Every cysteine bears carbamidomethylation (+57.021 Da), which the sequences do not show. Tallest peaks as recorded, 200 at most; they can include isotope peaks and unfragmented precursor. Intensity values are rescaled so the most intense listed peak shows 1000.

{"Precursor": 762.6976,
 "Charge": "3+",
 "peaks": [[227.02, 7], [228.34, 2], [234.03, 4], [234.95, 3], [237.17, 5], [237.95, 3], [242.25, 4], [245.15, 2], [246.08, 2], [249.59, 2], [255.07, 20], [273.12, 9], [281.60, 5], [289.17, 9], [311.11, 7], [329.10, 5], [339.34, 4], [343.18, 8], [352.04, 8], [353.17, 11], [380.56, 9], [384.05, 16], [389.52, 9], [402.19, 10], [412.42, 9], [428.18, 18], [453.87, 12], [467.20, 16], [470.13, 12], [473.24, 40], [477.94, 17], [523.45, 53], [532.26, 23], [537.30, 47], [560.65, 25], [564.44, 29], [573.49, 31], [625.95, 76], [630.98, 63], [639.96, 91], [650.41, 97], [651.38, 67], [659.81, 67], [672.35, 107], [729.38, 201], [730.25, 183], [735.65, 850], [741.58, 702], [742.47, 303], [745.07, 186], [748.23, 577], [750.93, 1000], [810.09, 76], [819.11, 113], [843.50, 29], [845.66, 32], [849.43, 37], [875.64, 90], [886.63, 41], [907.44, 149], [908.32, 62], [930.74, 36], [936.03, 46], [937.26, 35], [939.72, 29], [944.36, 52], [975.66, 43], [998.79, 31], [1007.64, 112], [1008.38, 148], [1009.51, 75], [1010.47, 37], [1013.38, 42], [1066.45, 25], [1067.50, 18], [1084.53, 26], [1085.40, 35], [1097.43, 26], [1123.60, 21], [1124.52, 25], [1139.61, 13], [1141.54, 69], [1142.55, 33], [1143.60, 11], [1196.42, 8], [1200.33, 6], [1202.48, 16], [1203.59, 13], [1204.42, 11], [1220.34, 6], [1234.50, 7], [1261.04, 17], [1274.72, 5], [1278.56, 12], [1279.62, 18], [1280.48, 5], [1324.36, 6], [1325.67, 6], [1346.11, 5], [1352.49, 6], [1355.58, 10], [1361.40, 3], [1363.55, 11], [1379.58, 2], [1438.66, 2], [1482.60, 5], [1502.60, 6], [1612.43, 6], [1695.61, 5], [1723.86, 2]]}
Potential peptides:
1) (ac)-TEELNREVAGHTEQLQM(ox)SR (confidence 0.85)
Modified residues: acetylation on the N-terminus and oxidation on M17; Chemical formula: C92H152N30O36S; Precursor error: +0.2 ppm; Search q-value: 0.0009; Precursor neutral mass: 2285.071 Da
Identified fragments: 255.07 -> b2-H2O | 537.30 -> y4 | 564.44 -> y9-H2O 2+ | 573.49 -> y9 2+ | 630.98 -> b11-H2O 2+ | 639.96 -> b11 2+ | 650.41 -> y5 | 672.35 -> y17 3+ | 750.93 -> y13 2+ | 810.09 -> b14-H2O 2+ | 819.11 -> b14 2+ | 875.64 -> b15 2+ | 886.63 -> y15 2+ | 907.44 -> y7 | 908.32 -> y7 13C | 939.72 -> b16 2+ | 1007.64 -> y17 2+ | 1008.38 -> y8 | 1009.51 -> y8 13C | 1066.45 -> b9-H2O | 1067.50 -> b9-H2O 13C | 1084.53 -> b9 | 1123.60 -> b10-H2O | 1124.52 -> b10-NH3 | 1141.54 -> b10 | 1142.55 -> b10 13C

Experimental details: organism=Homo sapiens. Experimental condition: strain: MCF-7; material: cells; extract: immunoprecipitate, in-gel trypsin digest. Proteins were proteolysed with trypsin. Expect fragment mass errors of up to 0.5 m/z.